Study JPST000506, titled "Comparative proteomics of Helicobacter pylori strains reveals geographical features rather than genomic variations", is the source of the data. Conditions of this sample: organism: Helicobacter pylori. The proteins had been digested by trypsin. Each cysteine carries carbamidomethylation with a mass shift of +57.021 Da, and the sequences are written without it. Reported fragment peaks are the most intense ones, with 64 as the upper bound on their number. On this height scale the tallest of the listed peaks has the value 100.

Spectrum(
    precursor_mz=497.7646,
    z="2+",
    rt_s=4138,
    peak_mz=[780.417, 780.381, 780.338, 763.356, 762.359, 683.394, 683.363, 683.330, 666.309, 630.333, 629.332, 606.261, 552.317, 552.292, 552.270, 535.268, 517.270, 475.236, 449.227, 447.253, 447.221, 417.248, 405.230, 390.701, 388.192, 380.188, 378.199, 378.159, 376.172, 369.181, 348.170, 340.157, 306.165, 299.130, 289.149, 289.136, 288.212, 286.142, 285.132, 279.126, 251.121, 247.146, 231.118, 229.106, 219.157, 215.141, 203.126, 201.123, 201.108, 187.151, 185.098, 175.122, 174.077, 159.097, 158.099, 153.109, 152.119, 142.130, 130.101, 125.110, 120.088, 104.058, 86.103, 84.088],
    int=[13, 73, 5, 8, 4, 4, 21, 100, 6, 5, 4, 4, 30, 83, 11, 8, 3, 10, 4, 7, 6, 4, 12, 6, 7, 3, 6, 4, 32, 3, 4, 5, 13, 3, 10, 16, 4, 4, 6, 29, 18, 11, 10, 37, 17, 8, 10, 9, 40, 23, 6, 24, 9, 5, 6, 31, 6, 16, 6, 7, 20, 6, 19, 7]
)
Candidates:
1. LTPMFVMR: near certain, 99%
Precursor error: +0.7 ppm; Intensity explained: 58%; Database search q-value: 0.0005; Protein: Phosphoglucosamine mutase (glmM, P25177); Taxon: Helicobacter pylori; Measured neutral mass: 993.515 Da; Residues whose order the peaks leave open: L1-T2
Ion assignments:
- y1-NH3, 158.099
- y1, 175.122
- a2, 187.151
- internal PM-CO, 201.108
- internal VM-CO, 203.126
- b2, 215.141
- internal PM, 229.106
- internal VM, 231.118
- internal FV, 247.146
- y2-NH3, 289.136
- y2, 306.165
- internal PMF, 376.172
- y3-NH3, 388.192
- y6++, 390.701
- y3, 405.230
- internal PMFV, 475.236
- y4-NH3, 535.268
- y4, 552.292
- y5-NH3, 666.309
- y5, 683.330
- y6-NH3, 763.356
- y6, 780.381